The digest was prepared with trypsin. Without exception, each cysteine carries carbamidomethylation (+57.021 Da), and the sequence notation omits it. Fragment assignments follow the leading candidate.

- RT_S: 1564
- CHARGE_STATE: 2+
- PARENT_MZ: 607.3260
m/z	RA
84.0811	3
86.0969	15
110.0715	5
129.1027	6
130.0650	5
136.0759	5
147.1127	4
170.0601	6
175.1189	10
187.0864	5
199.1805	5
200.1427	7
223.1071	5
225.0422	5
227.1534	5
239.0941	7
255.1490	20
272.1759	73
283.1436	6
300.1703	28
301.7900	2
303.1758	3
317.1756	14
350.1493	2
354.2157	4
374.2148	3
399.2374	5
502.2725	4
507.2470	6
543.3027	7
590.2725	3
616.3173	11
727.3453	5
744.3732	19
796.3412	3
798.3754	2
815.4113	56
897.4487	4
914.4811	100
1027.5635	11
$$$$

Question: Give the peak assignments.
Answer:
y(8) 914.4811
a(2) 272.1759
y(7) 815.4113
b(2) 300.1703
y(6) 744.3732
L/I immonium 86.0969
y(9) 1027.5635
y(5) 616.3173
y(1) 175.1189
b(3) 399.2374
y(6)-17 727.3453
y(4) 502.2725
y(8)-17 897.4487
y(3) 374.2148
y(2) 303.1758

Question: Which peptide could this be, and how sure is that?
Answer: WIVAQNQAQR (confidence 99%)

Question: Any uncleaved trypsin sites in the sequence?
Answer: Zero.

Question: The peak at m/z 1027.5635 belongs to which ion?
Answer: The signal at m/z 1027.5635 corresponds to y(9), namely the last 9 residues (IVAQNQAQR), charge 1+.

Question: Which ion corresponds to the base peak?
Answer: It is y(8) at m/z 914.4811: the last 8 residues (VAQNQAQR), charge 1+.

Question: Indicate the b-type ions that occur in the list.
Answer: b2 and b3.